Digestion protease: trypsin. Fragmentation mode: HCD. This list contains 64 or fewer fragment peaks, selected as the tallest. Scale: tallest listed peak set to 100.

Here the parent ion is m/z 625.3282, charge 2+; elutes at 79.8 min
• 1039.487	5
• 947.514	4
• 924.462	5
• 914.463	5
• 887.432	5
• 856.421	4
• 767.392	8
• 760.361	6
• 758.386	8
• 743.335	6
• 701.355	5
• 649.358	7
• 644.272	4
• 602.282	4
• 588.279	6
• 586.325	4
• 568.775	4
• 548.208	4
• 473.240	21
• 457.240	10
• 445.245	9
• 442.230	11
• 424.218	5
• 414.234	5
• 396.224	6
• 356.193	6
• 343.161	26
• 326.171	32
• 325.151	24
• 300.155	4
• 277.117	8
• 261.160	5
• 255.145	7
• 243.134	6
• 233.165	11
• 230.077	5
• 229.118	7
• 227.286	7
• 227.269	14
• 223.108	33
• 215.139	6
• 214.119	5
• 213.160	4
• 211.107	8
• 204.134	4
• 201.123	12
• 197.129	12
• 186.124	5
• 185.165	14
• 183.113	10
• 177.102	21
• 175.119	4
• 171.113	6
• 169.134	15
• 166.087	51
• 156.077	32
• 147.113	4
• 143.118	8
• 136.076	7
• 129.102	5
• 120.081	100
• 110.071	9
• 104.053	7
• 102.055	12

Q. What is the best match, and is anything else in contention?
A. EVNVPVEFIGF (confident)

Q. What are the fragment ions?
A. 102.055 [a1] | 120.081 [immonium F] | 143.118 [int. IG-CO] | 166.087 [y1] | 169.134 [int. VP-CO] | 171.113 [int. IG] | 186.124 [int. VN-CO] | 197.129 [int. VP] | 201.123 [a2] | 211.107 [b2-H2O] | 214.119 [int. VN] | 223.108 [y2] | 229.118 [b2] | 233.165 [int. FI-CO] | 261.160 [int. FI] | 277.117 [int. EF] | 325.151 [b3-H2O] | 326.171 [int. PVE] | 343.161 [b3] | 414.234 [a4] | 424.218 [b4-H2O] | 442.230 [b4] | 473.240 [int. PVEF] | 586.325 [int. PVEFI] | 767.392 [b7] | 914.463 [b8]

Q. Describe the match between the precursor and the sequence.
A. The m/z calculates to 625.3268, so the error is +2.2 ppm.